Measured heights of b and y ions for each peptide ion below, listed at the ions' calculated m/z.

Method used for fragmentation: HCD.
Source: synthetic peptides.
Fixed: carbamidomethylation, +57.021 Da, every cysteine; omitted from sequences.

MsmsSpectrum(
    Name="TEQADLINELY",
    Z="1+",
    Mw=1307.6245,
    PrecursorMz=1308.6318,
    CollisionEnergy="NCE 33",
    Mz=np.array([182.081, 231.098, 295.165, 359.156, 430.193, 545.220, 658.304, 771.388, 1014.474]),
    intensity=np.array([4.0, 19.0, 8.0, 57.0, 25.0, 89.0, 100.0, 32.0, 38.0]),
    annotation=["y1+", "b2+", "y2+", "b3+", "b4+", "b5+", "b6+", "b7+", "b9+"]
)

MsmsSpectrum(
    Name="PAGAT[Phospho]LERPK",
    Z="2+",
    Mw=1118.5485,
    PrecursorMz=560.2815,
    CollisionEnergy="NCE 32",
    Mz=np.array([147.113, 169.097, 226.119, 244.166, 297.156, 400.267, 487.229, 529.309, 642.393]),
    intensity=np.array([13.0, 96.0, 21.0, 100.0, 18.0, 10.0, 3.0, 20.0, 25.0]),
    annotation=["y1+", "b2+", "b3+", "y2+", "b4+", "y3+", "b9++", "y4+", "y5+"]
)

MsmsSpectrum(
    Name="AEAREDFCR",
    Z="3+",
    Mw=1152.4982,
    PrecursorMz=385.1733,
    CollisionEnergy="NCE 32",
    Mz=np.array([175.119, 201.087, 335.150, 441.698, 477.217, 482.218, 541.738, 597.245, 672.295, 726.288]),
    intensity=np.array([19.0, 8.0, 10.0, 5.0, 100.0, 29.0, 50.0, 10.0, 2.0, 16.0]),
    annotation=["y1+", "b2+", "y2+", "y6++", "y7++", "y3+", "y8++", "y4+", "b6+", "y5+"]
)

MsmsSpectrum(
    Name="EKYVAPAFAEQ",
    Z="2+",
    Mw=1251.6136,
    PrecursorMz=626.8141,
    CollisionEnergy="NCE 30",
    Mz=np.array([147.076, 258.145, 276.119, 344.687, 347.156, 380.205, 421.208, 453.740, 489.258, 494.225, 520.277, 565.262, 591.314, 662.314, 688.366, 733.352, 759.404, 906.472, 977.509, 1106.552]),
    intensity=np.array([100.0, 17.0, 18.0, 1.0, 14.0, 2.0, 13.0, 6.0, 4.0, 13.0, 18.0, 2.0, 27.0, 64.0, 3.0, 26.0, 17.0, 18.0, 16.0, 14.0]),
    annotation=["y1+", "b2+", "y2+", "b6++", "y3+", "b7++", "b3+", "b8++", "b9++", "y4+", "b4+", "y5+", "b5+", "y6+", "b6+", "y7+", "b7+", "b8+", "b9+", "b10+"]
)